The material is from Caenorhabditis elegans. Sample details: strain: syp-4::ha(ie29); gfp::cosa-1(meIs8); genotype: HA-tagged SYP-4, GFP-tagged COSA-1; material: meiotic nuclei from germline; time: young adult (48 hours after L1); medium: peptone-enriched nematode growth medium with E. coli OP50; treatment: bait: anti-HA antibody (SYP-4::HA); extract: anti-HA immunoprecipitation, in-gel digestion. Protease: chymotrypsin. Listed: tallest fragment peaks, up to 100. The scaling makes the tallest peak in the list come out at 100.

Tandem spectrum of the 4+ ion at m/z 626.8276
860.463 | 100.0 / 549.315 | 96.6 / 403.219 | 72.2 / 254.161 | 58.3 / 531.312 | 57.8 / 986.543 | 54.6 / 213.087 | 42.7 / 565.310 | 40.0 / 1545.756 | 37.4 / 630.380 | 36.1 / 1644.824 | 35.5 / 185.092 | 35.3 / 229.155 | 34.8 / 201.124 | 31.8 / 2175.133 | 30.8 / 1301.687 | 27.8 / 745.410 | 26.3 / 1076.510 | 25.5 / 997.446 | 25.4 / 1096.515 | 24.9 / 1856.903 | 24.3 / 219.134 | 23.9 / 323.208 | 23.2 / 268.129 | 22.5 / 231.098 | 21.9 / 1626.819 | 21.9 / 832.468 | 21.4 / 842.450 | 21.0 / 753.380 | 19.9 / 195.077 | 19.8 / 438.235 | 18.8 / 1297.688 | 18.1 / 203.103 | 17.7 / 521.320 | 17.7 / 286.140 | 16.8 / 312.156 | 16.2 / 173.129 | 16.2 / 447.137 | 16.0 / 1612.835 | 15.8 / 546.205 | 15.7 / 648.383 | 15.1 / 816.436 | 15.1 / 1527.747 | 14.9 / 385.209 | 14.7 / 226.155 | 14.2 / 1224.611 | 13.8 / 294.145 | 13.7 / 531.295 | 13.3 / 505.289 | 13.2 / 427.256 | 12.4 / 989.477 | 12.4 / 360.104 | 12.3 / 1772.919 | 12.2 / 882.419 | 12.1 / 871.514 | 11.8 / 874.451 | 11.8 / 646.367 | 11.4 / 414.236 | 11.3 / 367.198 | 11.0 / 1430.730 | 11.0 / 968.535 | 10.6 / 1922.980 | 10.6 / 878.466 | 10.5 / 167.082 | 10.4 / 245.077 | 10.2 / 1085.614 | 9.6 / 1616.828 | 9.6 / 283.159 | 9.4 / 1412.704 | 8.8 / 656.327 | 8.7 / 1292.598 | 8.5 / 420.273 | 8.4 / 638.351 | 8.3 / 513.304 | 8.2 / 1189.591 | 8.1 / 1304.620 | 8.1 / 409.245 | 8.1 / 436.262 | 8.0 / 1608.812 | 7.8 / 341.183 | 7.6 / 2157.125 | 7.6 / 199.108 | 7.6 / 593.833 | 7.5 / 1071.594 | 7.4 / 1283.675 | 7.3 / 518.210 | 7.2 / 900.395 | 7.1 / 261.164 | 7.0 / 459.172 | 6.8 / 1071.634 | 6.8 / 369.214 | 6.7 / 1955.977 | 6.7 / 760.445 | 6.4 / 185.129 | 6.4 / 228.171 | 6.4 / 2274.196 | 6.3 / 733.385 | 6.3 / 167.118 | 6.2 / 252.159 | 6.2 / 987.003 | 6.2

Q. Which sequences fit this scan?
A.
#1 ETVPRPPTPPKDISDEDVKPSTV	99%

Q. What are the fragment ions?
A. 219.13 -> y2+ | 403.22 -> y4+ | 531.31 -> y5+ | 630.38 -> y6+ | 745.41 -> y7+ | 874.45 -> y8+ | 989.48 -> y9+ | 1076.51 -> y10+ | 1189.59 -> y11+ | 1304.62 -> y12+ | 1626.82 -> y15+ | 2175.13 -> y20+ | 2274.20 -> y21+ | 231.10 -> b2+ | 878.47 -> b8+ | 201.12 -> y2-H2O+ | 385.21 -> y4-H2O+ | 513.30 -> y5-H2O+ | 1608.81 -> y15-H2O+ | 2157.13 -> y20-H2O+ | 213.09 -> b2-H2O+ | 312.16 -> b3-H2O+ | 565.31 -> b5-H2O+ | 283.16 -> b5-H2O++ | 860.46 -> b8-H2O+ | 1297.69 -> b12-H2O+ | 1612.84 -> b15-H2O+ | 1856.90 -> b17-H2O+ | 1955.98 -> b18-H2O+ | 203.10 -> a2+ | 268.13 -> PST-H2O internal | 286.14 -> PST internal | 323.21 -> PPK internal | 341.18 -> PKD internal | 360.10 -> DED internal | 414.24 -> KPST internal | 438.24 -> PPKD internal | 447.14 -> SDED internal | 459.17 -> DEDV internal | 549.32 -> PRPPT internal | 638.35 -> PPKDIS internal | 646.37 -> PRPPTP internal | 656.33 -> PKDISD internal